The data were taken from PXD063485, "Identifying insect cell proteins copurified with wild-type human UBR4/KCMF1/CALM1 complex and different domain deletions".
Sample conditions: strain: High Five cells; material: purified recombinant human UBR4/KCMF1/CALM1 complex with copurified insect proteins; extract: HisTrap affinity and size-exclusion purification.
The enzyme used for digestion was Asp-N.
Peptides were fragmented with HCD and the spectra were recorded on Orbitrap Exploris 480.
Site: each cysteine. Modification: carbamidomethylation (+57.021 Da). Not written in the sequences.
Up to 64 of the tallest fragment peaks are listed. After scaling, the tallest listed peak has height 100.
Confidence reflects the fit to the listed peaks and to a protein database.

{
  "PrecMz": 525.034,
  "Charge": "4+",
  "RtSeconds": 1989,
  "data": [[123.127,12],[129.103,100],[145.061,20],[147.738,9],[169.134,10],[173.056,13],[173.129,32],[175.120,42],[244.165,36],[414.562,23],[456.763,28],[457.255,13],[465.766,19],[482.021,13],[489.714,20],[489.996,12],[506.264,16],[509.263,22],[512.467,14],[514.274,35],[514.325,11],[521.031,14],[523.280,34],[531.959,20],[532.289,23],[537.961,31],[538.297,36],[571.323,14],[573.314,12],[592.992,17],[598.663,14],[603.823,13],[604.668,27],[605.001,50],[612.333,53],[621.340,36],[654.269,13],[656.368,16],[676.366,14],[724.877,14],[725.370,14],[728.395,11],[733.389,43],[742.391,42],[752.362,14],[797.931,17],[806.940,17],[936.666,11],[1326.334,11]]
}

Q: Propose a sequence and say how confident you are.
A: DGLSIKNQPVDKEADRRR [99%]

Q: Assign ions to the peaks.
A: y10-18(2+) (612.333), y15(3+) iso1 (605.001), y12-18(2+) (733.389), y1 (175.120), y12(2+) (742.391), y10(2+) (621.340), y13(3+) iso1 (538.297), y3(2+) (244.165), y8-18(2+) (514.274), y8(2+) (523.280), y13(3+) (537.961), y7-18(2+) (456.763), y15(3+) (604.668), y10(3+) (414.562), a2 (145.061), y7(2+) (465.766), y13-17(2+) (797.931), y11-18(2+) (676.366), y16(4+) (482.021), b2 (173.056), b7 (728.395)